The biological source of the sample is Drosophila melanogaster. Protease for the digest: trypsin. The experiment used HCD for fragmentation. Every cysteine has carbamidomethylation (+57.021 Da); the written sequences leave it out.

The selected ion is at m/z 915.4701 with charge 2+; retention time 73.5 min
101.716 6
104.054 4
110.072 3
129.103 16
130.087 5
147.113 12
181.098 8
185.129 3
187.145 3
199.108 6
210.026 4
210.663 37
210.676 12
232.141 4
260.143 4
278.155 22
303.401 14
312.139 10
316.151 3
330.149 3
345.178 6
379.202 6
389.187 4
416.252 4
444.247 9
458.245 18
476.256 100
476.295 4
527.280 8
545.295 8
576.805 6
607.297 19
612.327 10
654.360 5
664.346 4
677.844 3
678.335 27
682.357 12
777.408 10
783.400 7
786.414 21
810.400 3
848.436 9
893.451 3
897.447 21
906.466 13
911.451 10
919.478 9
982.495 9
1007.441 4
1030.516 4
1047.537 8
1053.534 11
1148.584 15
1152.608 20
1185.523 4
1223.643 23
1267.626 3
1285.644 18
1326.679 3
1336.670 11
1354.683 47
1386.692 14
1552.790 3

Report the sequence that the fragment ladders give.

Precursor: m/z 915.4701; charge: 2+; neutral mass: 1828.926 Da.

Start at 19.018 (water plus a proton) and follow the y series from the C-terminus:
y1 147.113: +128.095 = K
y2 278.155: +131.042 = M
y3 379.202: +101.047 = T
y4 476.256: +97.054 = P
y5 607.297: +131.041 = M
y6 678.335: +71.038 = A
y7 777.408: +99.073 = V
y8 848.436: +71.028 = A
y9 919.478: +71.042 = A
y10 1047.537: +128.059 = Q
y11 1148.584: +101.047 = T
y12 1285.644: +137.060 = H
y13 1386.692: +101.048 = T
What is left from the last y ion to MH+: 443.24 = a gap (residues unknown)

Starting from a proton (1.007), the b series reads from the N-terminus:
b? 345.178: +344.171 = a gap (residues unknown)
b? 444.247: +99.069 = V
b? 545.295: +101.048 = T
b? 682.357: +137.062 = H
b? 783.400: +101.043 = T
b? 982.495: +199.095 = a mass that would fit A + Q
b? 1053.534: +71.039 = A
b? 1152.608: +99.074 = V
b? 1223.643: +71.035 = A
b? 1354.683: +131.040 = M
b? 1552.790: +198.107 = a mass that would fit P + T
How far from the last b ion to MH+ minus water? 259.13 = a mass that would fit K + M

Putting the steps together: {344.171}VTHTQAAVAMPTMK. This is not a full sequence.

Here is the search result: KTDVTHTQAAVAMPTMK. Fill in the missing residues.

KTD accounts for the 344.171 gap (calc. 344.170).
Its calculated mass is 1828.918 Da, and the precursor gives 1828.926.

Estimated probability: 99%
Fragment assignments:
imm. M: 104.054
imm. H: 110.072
y1-H2O: 129.103
y1-NH3: 130.087
y1: 147.113
internal PT-H2O: 181.098
internal PT: 199.108
y2-H2O: 260.143
y2: 278.155
internal MPT-H2O: 312.139
internal TDV: 316.151
internal MPT: 330.149
b3: 345.178
y3: 379.202
a4: 416.252
b4: 444.247
y4-H2O: 458.245
y4: 476.256
b5: 545.295
b11++: 576.805
y5: 607.297
b12++: 612.327
a6: 654.360
b6-H2O: 664.346
b13++: 677.844
y6: 678.335
b6: 682.357
y7: 777.408
b7: 783.400
y8: 848.436
b8-H2O: 893.451
precursor-H2O++: 906.466
y9: 919.478
b9: 982.495
y10-NH3: 1030.516
y10: 1047.537
b10: 1053.534
y11: 1148.584
b11: 1152.608
b12: 1223.643
y12-H2O: 1267.626
y12: 1285.644
b13-H2O: 1336.670
b13: 1354.683
y13: 1386.692
b15: 1552.790